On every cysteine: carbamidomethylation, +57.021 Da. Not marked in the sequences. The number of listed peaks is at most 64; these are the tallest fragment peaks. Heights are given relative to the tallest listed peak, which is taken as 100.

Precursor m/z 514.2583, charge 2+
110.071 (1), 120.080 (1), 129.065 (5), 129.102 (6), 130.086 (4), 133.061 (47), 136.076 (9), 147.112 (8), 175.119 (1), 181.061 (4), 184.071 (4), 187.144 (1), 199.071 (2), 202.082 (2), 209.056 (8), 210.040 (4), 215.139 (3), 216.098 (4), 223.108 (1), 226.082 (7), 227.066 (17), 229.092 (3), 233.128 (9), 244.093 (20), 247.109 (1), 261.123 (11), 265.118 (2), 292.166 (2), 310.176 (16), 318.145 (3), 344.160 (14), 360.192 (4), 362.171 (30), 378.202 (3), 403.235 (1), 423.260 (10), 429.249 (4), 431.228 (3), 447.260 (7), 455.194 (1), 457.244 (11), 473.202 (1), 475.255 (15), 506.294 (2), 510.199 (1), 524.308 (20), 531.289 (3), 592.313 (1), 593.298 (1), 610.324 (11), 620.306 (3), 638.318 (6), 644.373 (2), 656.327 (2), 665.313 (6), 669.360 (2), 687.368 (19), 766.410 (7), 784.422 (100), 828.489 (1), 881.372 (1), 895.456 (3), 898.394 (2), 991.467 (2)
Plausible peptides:
  DQPYTLYK (secure, 99%)
Mods: none
Elemental formula: C48H70N10O15
Theoretical neutral mass: 1026.5022 Da
Mass error: -0.2 ppm
Bond coverage: 6 of 7
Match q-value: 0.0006
Observed mass: 1026.502 Da
Peak labels: 129.102 = y1-H2O | 130.086 = y1-NH3 | 136.076 = Y immonium | 147.112 = y1 | 187.144 = int. TL-CO | 215.139 = int. TL | 216.098 = a2 | 226.082 = b2-H2O | 227.066 = b2-NH3 | 233.128 = int. PY-CO | 244.093 = b2 | 247.109 = int. YT-H2O | 261.123 = int. PY | 265.118 = int. YT | 292.166 = y2-H2O | 310.176 = y2 | 344.160 = int. PYT-H2O | 360.192 = int. YTL-H2O | 362.171 = int. PYT | 378.202 = int. YTL | 423.260 = y3 | 475.255 = int. PYTL | 506.294 = y4-H2O | 524.308 = y4 | 638.318 = int. PYTLY | 669.360 = y5-H2O | 687.368 = y5 | 766.410 = y6-H2O | 784.422 = y6 | 895.456 = y7-NH3

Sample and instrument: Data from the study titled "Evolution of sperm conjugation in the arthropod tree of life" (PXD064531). Sample conditions: organism: Cuerna striata; material: spermatostyles (pooled from several males); extract: SDS-PAGE gel slice, in-gel tryptic digest; fraction: gel slice 3. Enzyme: trypsin. The peptides were measured on Orbitrap Fusion Lumos.